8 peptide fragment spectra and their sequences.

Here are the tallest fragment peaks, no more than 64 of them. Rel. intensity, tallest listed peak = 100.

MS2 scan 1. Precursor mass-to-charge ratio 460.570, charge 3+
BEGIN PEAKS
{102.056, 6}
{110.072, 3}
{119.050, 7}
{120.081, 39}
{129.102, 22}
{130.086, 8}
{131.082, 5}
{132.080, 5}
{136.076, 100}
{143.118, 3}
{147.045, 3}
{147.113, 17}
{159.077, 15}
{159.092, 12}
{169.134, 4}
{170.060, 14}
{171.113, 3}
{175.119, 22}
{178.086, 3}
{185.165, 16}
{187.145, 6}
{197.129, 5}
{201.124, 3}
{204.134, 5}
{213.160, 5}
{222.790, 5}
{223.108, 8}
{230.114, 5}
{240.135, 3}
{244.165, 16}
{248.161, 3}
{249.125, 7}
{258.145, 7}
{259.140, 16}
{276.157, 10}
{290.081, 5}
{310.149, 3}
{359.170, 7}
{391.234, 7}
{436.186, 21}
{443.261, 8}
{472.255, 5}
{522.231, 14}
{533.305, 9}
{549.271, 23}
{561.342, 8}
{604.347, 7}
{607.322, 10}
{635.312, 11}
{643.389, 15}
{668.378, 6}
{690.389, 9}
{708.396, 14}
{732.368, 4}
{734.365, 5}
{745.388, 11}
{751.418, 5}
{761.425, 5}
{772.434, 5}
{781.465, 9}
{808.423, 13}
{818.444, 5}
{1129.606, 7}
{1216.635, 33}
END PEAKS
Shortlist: {"YSDRIPVIC[+57.0215]EK": "almost certain, 99%"}
Modified residues: carbamidomethylation on C9; Calculated monoisotopic mass: 1378.6915 Da; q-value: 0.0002
Assignments:
imm(E)	102.056
y1-H2O+	129.102
y1-NH3+	130.086
imm(Y)	136.076
y1+	147.113
a2+	223.108
y2-H2O+	258.145
y2+	276.157
internal SDR	359.170
y3+	436.186
internal SDRI	472.255
b4+	522.231
y4+	549.271
a5+	607.322
b5+	635.312
b6+	732.368
y6+	745.388
y9+	1129.606
y10+	1216.635

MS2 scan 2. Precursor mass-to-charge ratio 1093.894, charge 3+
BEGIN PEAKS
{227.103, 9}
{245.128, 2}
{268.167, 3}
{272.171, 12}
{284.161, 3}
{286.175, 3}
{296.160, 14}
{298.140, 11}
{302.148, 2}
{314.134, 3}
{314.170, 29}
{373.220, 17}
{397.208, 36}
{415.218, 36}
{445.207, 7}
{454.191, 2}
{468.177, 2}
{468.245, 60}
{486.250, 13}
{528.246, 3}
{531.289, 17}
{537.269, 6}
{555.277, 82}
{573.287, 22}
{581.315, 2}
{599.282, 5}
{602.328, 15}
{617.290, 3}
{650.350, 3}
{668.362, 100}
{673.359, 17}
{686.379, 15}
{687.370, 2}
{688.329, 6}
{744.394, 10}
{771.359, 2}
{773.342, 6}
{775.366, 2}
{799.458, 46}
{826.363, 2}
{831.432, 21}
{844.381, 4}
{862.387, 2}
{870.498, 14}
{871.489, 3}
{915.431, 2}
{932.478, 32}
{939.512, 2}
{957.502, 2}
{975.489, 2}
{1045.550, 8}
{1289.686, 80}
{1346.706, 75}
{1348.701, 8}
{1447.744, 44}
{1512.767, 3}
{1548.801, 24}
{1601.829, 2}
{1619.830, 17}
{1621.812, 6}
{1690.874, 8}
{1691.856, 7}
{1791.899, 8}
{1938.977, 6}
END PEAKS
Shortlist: {"[+42.0106]-ASLTASLLASSPEAFTAATTGPFLTSAAAGTTPR": "almost certain, 99%"}
Modified residues: acetylation on the N-terminus; Calculated monoisotopic mass: 3278.6671 Da; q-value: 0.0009
Assignments:
internal PE	227.103
internal PF	245.128
y2+	272.171
a3+	286.175
b3-H2O+	296.160
internal PEA	298.140
internal GPF	302.148
internal SPE	314.134
b3+	314.170
y3+	373.220
b4-H2O+	397.208
b4+	415.218
internal PEAF	445.207
b5-H2O+	468.245
b5+	486.250
y5+	531.289
b6-H2O+	555.277
b6+	573.287
y6+	602.328
internal PEAFTA	617.290
b7-H2O+	668.362
y7+	673.359
b7+	686.379
y8+	744.394
b8+	799.458
y9+	831.432
b9+	870.498
y10+	932.478
b10-H2O+	939.512
y11+	1045.550
y13+	1289.686
y14+	1346.706
y15+	1447.744
y16+	1548.801
y17-H2O+	1601.829
y17+	1619.830
y18+	1690.874
y19+	1791.899
y20+	1938.977

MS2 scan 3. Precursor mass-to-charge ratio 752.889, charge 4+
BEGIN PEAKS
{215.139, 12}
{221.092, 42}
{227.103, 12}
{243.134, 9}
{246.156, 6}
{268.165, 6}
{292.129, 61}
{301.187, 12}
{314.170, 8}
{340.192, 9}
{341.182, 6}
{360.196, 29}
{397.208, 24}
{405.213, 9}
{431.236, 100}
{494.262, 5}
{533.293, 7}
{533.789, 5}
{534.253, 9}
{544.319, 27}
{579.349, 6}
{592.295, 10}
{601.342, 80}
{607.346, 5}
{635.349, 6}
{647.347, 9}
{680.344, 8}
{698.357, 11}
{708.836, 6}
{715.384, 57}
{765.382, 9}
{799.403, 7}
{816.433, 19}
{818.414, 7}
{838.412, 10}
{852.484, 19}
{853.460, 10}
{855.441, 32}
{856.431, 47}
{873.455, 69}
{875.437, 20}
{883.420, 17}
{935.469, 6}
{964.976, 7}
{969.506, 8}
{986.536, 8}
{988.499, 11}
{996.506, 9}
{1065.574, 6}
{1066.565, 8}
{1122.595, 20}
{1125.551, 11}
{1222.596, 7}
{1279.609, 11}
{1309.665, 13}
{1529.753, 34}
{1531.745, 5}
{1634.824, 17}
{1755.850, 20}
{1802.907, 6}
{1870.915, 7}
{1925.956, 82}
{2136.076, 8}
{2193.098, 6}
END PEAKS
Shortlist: {"GYALELYQGHFHLPELGPIGTNGLANAR": "almost certain, 99%"}
Modified residues: none; Calculated monoisotopic mass: 3007.5304 Da; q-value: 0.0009
Assignments:
internal LE-CO	215.139
b2+	221.092
internal PE	227.103
internal LE	243.134
y2+	246.156
internal LGP	268.165
b3+	292.129
internal ALE	314.170
y3+	360.196
internal PELG	397.208
b4+	405.213
y4+	431.236
internal PELGP	494.262
y11-H2O++	533.293
y11-NH3++	533.789
b5+	534.253
y5+	544.319
y6+	601.342
internal PELGPI	607.346
y7-NH3+	698.357
b12++	708.836
y7+	715.384
b13++	765.382
y8-NH3+	799.403
y8+	816.433
y9-H2O+	855.441
y9-NH3+	856.431
y9+	873.455
y10-NH3+	969.506
y10+	986.536
y11-H2O+	1065.574
y11-NH3+	1066.565
y12-H2O+	1122.595
b11+	1279.609
b13+	1529.753
b15+	1755.850
b17+	1925.956
b19+	2136.076
b20+	2193.098

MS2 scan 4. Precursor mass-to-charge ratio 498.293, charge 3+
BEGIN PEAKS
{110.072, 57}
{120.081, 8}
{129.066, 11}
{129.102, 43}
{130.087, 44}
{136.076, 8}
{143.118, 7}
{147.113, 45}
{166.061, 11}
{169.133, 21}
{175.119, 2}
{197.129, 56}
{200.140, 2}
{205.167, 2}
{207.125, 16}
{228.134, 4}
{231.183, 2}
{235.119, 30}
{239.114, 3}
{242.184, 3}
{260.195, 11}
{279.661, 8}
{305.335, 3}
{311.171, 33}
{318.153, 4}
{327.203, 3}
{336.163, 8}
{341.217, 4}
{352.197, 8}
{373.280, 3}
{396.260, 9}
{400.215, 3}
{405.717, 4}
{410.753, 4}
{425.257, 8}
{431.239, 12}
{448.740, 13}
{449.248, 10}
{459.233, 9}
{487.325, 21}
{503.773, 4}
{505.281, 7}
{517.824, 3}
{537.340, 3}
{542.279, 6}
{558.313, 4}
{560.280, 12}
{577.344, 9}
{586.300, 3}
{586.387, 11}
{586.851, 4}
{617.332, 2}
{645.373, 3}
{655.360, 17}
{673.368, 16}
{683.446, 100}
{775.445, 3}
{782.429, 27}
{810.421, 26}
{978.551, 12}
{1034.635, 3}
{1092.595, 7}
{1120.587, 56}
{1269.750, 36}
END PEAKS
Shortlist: {"[-17.0265]-QIPHTLHPVNLLK": "almost certain, 99%"}
Modified residues: cyclisation to pyroglutamate on the N-terminus; Calculated monoisotopic mass: 1491.8562 Da; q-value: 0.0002
Assignments:
imm(H)	110.072
y1-H2O+	129.102
y1-NH3+	130.087
y1+	147.113
a2+	197.129
internal NL-CO	200.140
internal PH-CO	207.125
internal NL	228.134
internal PH	235.119
internal HT	239.114
y2-H2O+	242.184
y2+	260.195
internal PVN	311.171
internal PHT-H2O	318.153
internal VNL	327.203
internal PHT	336.163
internal NLL	341.217
internal HTL	352.197
y3+	373.280
b7++	405.717
y7++	410.753
a4+	431.239
internal IPHT	449.248
b4+	459.233
y4+	487.325
b9++	503.773
y9++	517.824
internal PVNLL	537.340
b5-H2O+	542.279
b5+	560.280
y10-H2O++	577.344
y5+	586.387
b11++	617.332
a6+	645.373
b6-H2O+	655.360
b6+	673.368
y6+	683.446
a7+	782.429
b7+	810.421
y9+	1034.635
a10+	1092.595
b10+	1120.587

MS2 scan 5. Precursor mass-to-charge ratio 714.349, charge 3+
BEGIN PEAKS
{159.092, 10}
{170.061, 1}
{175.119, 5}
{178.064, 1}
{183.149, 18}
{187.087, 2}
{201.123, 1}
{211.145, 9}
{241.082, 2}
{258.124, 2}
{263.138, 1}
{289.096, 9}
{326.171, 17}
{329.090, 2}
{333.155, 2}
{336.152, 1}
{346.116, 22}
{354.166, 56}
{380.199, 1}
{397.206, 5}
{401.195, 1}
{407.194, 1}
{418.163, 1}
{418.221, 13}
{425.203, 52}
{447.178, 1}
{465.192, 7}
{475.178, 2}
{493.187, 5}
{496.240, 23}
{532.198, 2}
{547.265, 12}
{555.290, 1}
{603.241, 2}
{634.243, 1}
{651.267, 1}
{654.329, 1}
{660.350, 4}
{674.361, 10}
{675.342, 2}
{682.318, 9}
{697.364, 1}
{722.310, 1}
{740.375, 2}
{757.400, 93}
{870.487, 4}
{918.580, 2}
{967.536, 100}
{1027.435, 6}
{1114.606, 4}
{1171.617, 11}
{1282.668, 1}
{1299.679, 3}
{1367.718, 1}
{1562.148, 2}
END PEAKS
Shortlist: {"[-17.0265]-QEIAAWC[+57.0215]QGFPLPIEGWR": "almost certain, 99%"}
Modified residues: cyclisation to pyroglutamate on the N-terminus and carbamidomethylation on C7; Calculated monoisotopic mass: 2140.0200 Da; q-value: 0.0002
Assignments:
imm(W)	159.092
y1+	175.119
internal PL-CO	183.149
internal PL	211.145
b2+	241.082
internal AW	258.124
internal C[+57.0215]Q	289.096
a3+	326.171
internal QGF	333.155
b3-H2O+	336.152
internal C[+57.0215]QG	346.116
b3+	354.166
a4+	397.206
y3-NH3+	401.195
b4-H2O+	407.194
y3+	418.221
b4+	425.203
internal WC[+57.0215]Q	475.178
internal C[+57.0215]QGF	493.187
b5+	496.240
internal WC[+57.0215]QG	532.198
y4+	547.265
a6+	654.329
y5+	660.350
b6+	682.318
y6-NH3+	740.375
y6+	757.400
y7+	870.487
y8+	967.536
b9+	1027.435
y9+	1114.606
y10+	1171.617
y11-NH3+	1282.668
y11+	1299.679

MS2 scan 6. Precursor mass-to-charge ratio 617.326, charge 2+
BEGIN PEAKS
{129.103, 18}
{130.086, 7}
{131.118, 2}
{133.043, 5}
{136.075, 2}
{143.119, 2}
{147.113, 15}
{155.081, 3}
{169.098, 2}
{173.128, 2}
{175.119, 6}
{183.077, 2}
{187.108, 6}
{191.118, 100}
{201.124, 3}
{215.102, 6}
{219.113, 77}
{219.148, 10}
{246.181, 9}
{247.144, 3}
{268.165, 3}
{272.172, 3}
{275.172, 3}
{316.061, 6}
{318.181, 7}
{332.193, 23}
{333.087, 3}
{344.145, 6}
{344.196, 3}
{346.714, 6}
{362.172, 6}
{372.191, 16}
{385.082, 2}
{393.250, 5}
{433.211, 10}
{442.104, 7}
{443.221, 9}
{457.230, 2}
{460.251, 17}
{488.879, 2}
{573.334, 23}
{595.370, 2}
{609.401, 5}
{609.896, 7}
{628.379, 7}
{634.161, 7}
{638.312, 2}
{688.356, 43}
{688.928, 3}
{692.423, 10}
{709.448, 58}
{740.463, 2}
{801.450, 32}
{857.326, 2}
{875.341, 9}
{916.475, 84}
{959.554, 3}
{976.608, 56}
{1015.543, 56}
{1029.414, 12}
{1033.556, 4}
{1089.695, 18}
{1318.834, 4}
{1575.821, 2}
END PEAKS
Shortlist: {"AFVDIDIQGGAK": "almost certain, 99%"}
Modified residues: none; Calculated monoisotopic mass: 1232.6401 Da; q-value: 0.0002
Assignments:
y1-H2O+	129.103
y1-NH3+	130.086
y1+	147.113
internal VD-CO	187.108
a2+	191.118
y2-NH3+	201.124
internal VD	215.102
b2+	219.113
internal FV-CO	219.148
internal FV	247.144
y3+	275.172
b3+	318.181
y4+	332.193
internal DID	344.145
internal FVD	362.172
b4+	433.211
y5-NH3+	443.221
internal DIDI	457.230
y5+	460.251
y6+	573.334
y7+	688.356
y8+	801.450
y9+	916.475
y10+	1015.543

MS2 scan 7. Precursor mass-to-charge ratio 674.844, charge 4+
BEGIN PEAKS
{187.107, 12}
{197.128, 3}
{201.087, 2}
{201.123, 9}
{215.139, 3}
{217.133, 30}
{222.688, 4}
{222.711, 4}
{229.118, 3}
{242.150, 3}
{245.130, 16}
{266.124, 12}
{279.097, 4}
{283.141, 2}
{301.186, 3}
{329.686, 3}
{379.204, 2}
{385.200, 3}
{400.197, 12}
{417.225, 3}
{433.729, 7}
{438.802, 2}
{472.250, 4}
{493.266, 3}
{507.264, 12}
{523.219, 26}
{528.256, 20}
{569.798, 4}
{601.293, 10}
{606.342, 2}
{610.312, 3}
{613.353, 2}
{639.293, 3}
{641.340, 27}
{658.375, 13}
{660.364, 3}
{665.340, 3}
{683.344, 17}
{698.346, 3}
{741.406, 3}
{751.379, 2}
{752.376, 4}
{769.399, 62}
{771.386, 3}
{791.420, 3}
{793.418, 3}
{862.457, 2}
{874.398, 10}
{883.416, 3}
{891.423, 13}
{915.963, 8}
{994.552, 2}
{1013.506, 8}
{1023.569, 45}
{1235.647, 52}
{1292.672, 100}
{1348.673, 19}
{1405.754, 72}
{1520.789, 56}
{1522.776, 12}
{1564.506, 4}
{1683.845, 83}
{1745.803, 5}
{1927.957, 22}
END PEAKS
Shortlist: {"YVHQLQPFYDLGPDALRPNPAER": "almost certain, 99%"}
Modified residues: none; Calculated monoisotopic mass: 2695.3507 Da; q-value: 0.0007
Assignments:
internal AE	201.087
internal DL-CO	201.123
internal DL	229.118
internal QL	242.150
b2-H2O+	245.130
internal HQ	266.124
internal YD	279.097
internal NPA	283.141
b6++	385.200
b3+	400.197
b7++	433.729
y4+	472.250
b8++	507.264
internal PFYD	523.219
b4+	528.256
y10++	569.798
b5+	641.340
y6-H2O+	665.340
y6+	683.344
a6+	741.406
b6-NH3+	752.376
b6+	769.399
y16++	915.963
y9+	1023.569
y11+	1235.647
y12+	1292.672
p++	1348.673
y13+	1405.754
y14+	1520.789
y15+	1683.845
y17+	1927.957

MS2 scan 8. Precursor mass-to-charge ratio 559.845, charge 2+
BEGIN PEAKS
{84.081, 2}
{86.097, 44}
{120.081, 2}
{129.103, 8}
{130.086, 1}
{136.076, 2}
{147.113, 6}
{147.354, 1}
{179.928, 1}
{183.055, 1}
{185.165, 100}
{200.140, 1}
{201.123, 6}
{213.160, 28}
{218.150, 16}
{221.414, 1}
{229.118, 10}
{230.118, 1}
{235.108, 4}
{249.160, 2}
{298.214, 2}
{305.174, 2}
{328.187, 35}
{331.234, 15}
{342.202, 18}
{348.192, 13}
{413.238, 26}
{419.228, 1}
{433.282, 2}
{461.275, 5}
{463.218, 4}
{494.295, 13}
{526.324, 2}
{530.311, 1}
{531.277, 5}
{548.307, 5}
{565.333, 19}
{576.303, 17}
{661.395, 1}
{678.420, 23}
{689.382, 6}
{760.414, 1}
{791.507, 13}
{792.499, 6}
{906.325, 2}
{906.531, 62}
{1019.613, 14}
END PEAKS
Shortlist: {"VLDLLAYIAK": "almost certain, 99%"}
Modified residues: none; Calculated monoisotopic mass: 1117.6747 Da; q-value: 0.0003
Assignments:
imm(K-NH3)	84.081
imm(L/I)	86.097
y1-H2O+	129.103
y1-NH3+	130.086
imm(Y)	136.076
y1+	147.113
a2+	185.165
y2-H2O+	200.140
y2-NH3+	201.123
b2+	213.160
y2+	218.150
internal LD	229.118
internal AY	235.108
internal LLA	298.214
b3+	328.187
y3+	331.234
internal LDL	342.202
internal LAY	348.192
internal DLLA	413.238
internal AYIA	419.228
internal LLAY	461.275
y4+	494.295
y5-NH3+	548.307
y5+	565.333
y6-NH3+	661.395
y6+	678.420
y7+	791.507
y8+	906.531
y9+	1019.613

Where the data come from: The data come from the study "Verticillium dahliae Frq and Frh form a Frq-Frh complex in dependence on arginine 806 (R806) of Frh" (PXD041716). The sample derives from Verticillium dahliae JR2. Peptides were produced with trypsin as the protease. The instrument was Q Exactive HF. Processing: isotope clusters collapsed and converted to charge 1; other peaks left as measured.